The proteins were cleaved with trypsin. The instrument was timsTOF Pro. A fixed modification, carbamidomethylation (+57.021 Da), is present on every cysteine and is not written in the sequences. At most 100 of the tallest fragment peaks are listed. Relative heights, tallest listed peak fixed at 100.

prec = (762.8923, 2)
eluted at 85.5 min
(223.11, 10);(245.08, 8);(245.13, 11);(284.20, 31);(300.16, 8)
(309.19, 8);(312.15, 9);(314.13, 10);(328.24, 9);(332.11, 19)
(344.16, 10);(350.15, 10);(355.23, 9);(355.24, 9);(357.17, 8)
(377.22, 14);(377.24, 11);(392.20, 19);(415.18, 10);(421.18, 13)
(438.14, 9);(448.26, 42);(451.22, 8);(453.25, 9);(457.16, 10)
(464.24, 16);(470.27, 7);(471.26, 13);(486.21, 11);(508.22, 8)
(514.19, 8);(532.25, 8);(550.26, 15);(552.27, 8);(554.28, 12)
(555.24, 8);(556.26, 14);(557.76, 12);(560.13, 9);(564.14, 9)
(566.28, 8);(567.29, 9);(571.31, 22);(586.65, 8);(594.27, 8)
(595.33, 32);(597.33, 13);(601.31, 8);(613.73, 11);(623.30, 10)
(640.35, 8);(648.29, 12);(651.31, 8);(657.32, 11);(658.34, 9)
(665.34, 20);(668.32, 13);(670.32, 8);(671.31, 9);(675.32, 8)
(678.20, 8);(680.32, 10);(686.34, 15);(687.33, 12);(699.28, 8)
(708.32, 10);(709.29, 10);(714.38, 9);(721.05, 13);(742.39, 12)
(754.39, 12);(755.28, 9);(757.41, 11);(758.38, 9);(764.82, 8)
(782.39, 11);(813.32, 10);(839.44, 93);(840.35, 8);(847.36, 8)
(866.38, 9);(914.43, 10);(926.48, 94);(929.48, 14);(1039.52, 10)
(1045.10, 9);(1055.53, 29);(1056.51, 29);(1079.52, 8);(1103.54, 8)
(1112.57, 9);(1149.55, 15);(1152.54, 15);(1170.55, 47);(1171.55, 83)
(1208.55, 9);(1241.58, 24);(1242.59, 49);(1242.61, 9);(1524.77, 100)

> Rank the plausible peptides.
LGLADESPFFAMVK
P(correct): 0.99
Not ruled out: none found

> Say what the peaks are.
284.20 b3
332.11 internal DES
355.24 b4
377.22 y3
392.20 internal PFF
448.26 y4
470.27 b5
595.33 y5
658.34 a7
668.32 b7-H2O
686.34 b7
742.39 y6
754.39 p-NH3++
839.44 y7
926.48 y8
1055.53 y9
1152.54 y10-H2O
1170.55 y10
1241.58 y11

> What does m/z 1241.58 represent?
m/z 1241.58 corresponds to y11, i.e. the last 11 residues (ADESPFFAMVK), charge 1+.

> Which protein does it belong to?
Prostaglandin-H2 D-isomerase-like isoform X1 (LOC113079611, A0A6P6NGB3, Carassius auratus), residues 42 to 55.

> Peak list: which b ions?
b3, b4, b5 and b7.

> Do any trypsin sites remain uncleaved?
There are none.